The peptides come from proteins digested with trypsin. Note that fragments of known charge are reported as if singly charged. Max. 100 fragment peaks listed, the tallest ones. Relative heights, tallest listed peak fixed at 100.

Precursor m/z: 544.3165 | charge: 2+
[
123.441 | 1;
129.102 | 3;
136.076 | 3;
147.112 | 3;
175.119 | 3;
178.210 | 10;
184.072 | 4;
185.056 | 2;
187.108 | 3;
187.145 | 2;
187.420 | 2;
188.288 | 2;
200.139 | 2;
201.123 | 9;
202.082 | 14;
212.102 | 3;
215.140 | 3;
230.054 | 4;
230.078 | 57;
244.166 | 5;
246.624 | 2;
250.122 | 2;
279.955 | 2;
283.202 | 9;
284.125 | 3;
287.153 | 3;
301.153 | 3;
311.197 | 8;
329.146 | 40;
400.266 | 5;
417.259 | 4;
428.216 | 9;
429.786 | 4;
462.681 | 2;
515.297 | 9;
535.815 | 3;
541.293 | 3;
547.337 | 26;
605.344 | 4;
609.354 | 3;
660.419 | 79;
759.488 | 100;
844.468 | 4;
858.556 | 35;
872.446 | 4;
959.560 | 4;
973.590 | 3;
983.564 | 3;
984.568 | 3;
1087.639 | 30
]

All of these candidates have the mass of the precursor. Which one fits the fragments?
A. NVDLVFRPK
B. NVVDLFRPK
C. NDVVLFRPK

Final answer: C, NDVVLFRPK.

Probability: 99%
Fragment assignments: 147.112 -> y1; 244.166 -> y2; 400.266 -> y3; 547.337 -> y4; 660.419 -> y5; 759.488 -> y6; 858.556 -> y7; 429.786 -> y7^2; 973.590 -> y8; 230.078 -> b2; 329.146 -> b3; 428.216 -> b4; 541.293 -> b5; 844.468 -> b7; 129.102 -> y1-H2O; 202.082 -> a2; 301.153 -> a3; 417.259 -> int. LFR